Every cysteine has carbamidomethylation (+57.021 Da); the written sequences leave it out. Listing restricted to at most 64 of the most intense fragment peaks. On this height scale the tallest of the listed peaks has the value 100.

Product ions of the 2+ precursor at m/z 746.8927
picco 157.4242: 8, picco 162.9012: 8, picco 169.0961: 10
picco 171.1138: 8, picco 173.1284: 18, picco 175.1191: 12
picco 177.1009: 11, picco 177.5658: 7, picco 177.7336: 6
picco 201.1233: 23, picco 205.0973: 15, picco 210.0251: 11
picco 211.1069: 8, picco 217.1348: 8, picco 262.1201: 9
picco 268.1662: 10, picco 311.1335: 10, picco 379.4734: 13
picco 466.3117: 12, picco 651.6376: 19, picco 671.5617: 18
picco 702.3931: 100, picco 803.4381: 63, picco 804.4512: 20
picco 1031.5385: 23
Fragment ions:
mz,ion
175.1191,y1 +R
702.3931,y6
803.4381,y7 +T
201.1233,b2 +SL
173.1284,a2
171.1138,internal LG
177.1009,internal GF-CO
205.0973,internal GF
262.1201,internal GGF
Possible peptides:
1. SLGGFEVTPPVSFR | highly likely, 90%
Modifications: none
Monoisotopic mass: 1491.7722 Da
Intensity explained: 58%
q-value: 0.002
Measured neutral mass: 1491.771 Da
Termini: one end was not made by the enzyme

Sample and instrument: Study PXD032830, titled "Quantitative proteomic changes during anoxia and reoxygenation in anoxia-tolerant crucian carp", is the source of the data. For digestion, trypsin was used. The experiment used Q Exactive as its mass spectrometer.